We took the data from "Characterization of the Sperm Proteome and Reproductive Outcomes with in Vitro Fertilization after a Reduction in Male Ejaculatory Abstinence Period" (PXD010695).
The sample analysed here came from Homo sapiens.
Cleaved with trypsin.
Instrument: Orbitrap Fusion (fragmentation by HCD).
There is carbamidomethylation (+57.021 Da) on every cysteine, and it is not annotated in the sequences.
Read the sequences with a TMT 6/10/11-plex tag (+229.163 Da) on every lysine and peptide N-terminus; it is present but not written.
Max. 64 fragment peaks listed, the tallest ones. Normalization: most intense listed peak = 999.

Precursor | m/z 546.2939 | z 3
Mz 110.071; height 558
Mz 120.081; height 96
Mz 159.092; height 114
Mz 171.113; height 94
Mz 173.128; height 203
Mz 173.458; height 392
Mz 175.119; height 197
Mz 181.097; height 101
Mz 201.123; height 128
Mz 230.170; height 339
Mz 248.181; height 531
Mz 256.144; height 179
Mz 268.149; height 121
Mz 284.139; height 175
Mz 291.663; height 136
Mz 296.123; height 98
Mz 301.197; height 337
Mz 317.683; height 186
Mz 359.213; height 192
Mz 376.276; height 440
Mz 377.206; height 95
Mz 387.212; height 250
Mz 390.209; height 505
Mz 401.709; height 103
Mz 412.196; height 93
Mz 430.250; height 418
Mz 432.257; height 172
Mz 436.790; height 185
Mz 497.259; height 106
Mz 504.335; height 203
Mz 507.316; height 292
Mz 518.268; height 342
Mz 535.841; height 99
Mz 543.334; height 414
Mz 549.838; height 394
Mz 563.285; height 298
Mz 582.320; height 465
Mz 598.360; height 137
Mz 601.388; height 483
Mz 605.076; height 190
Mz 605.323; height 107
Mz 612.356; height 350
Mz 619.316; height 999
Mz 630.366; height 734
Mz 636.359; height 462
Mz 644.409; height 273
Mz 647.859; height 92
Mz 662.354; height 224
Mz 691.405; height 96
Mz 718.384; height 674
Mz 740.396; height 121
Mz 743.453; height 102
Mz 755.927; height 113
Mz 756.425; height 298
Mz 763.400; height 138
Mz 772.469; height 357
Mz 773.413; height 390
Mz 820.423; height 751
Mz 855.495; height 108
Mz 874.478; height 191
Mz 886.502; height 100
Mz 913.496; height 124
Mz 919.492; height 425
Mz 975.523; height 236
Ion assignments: 175.119 = y1; 390.209 = y4; 518.268 = y5; 619.316 = y6; 718.384 = y7; 874.478 = y9; 975.523 = y10; 377.206 = b1; 563.285 = b2; 662.354 = b3; 763.400 = b4; 820.423 = b5; 919.492 = b6; 598.360 = b3-CH4SO; 756.425 = b5-CH4SO; 855.495 = b6-CH4SO; 159.092 = imm(W); 230.170 = cleaved tag
First choice: M(ox)WVTGVVTQGASR [confident, 99%]
Mods: oxidation on M1 | Chemical formula: C68[13C]4H118N19[15N]O21S | Monoisotopic mass: 1635.8606 Da | Error: -0.4 ppm | Share of listed intensity explained: 35% | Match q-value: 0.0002 | Protein match: Lactadherin (MFGE8, Q08431) | Residues whose order the peaks leave open: G10-S12
Probably co-isolated: HSQPWQVLVASR, 3+, precursor 546.31. Ions: 432.257 = y4; 582.320 = b3; 644.409 = y6; 772.469 = y7